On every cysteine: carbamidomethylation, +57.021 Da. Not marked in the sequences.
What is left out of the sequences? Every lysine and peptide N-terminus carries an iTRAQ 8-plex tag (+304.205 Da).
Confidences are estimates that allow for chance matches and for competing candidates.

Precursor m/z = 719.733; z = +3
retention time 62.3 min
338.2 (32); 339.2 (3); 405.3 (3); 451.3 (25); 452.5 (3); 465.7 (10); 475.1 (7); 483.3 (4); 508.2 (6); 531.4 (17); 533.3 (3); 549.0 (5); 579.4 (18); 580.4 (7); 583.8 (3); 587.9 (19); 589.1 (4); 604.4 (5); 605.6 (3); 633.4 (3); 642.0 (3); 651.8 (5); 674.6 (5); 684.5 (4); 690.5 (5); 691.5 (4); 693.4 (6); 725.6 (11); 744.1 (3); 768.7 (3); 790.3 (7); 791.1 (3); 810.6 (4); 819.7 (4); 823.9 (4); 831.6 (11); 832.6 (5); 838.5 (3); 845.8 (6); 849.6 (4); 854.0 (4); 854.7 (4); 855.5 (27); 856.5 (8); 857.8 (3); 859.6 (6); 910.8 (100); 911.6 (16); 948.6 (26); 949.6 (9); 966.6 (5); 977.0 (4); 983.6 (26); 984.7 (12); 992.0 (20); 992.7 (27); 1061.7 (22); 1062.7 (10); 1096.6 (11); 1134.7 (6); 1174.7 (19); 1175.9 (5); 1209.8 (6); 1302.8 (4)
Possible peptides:
* GLESGTVLIQFEQLYR | 99%
PTMs: only the fixed ones; Calculated monoisotopic mass: 2156.1784 Da; Share of listed intensity explained: 71%; Precursor neutral mass: 2156.177 Da; Stretches of unproven order: G1-E3, S4-T6
Marked peaks:
338.2	y2
451.3	y3
579.4	y4
855.5	y6
983.6	y7
1096.6	y8
549.0	y8++
1209.8	y9
604.4	b3
849.6	b6
948.6	b7
1061.7	b8
531.4	b8++
1174.7	b9
587.9	b9++
1302.8	b10
725.6	b11++
854.0	b13++
910.8	b14++
992.0	b15++
838.5	y6-NH3
831.6	b6-H2O
452.5	y3 isotope
580.4	y4 isotope
832.6	b6-H2O isotope
856.5	y6 isotope
949.6	b7 isotope
984.7	y7 isotope
1062.7	b8 isotope

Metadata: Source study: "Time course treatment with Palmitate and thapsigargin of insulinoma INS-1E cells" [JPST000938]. The material is from Rattus rattus. Recorded for this sample: material: INS-1E insulinoma cells; strain: INS-1E. Digestion protease: trypsin. MS2 spectra: CID, acquired on LTQ Orbitrap Velos. Fragments were measured at unit resolution, so match them within 0.5 m/z.